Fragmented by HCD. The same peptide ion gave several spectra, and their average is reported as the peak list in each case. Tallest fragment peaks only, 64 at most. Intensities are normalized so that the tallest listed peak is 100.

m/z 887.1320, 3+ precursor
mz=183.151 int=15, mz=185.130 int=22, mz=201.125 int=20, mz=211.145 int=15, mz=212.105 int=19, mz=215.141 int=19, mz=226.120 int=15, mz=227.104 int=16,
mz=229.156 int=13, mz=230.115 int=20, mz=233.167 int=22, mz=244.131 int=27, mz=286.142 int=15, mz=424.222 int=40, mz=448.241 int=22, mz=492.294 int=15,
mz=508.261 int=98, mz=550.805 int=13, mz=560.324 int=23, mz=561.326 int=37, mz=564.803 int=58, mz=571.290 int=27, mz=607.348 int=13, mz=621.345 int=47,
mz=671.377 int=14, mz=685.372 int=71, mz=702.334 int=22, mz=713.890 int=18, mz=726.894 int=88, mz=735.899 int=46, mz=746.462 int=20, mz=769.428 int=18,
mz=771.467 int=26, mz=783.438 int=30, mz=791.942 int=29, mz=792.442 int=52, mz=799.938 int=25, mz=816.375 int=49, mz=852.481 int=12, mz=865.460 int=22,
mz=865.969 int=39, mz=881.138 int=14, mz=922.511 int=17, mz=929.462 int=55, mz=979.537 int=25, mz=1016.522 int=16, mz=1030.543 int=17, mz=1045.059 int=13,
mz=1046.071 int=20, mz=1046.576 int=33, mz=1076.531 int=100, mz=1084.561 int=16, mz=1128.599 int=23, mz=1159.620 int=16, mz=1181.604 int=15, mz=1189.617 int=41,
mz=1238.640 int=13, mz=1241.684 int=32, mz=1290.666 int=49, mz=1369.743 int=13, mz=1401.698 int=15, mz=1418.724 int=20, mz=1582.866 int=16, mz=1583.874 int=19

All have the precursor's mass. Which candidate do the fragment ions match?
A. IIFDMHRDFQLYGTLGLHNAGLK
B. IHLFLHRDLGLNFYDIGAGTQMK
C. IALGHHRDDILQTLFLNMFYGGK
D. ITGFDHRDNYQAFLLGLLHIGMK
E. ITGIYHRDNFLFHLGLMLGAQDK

The answer is C, IALGHHRDDILQTLFLNMFYGGK. In terms of matched b and y ions, the counts are 1 for A, 0 for B, 27 for C, 2 for D and 3 for E.

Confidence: very strong
Annotated peaks:
185.130 b2
212.105 internal QT-H2O
215.141 internal TL
230.115 internal QT
244.131 y3-NH3
424.222 y4
492.294 b5
508.261 b9++
564.803 b10++
571.290 y5
621.345 b11++
685.372 b12++
702.334 y6
726.894 b13-H2O++
735.899 b13++
783.438 b14-H2O++
792.442 b14++
816.375 y7
865.969 b15++
881.138 prec-H2O+++
922.511 b16++
929.462 y8
979.537 b17++
1045.059 b18++
1076.531 y9
1084.561 y18++
1128.599 b10
1181.604 y20++
1189.617 y10
1241.684 b11
1290.666 y11
1369.743 b12
1401.698 y12-NH3
1418.724 y12
1583.874 b14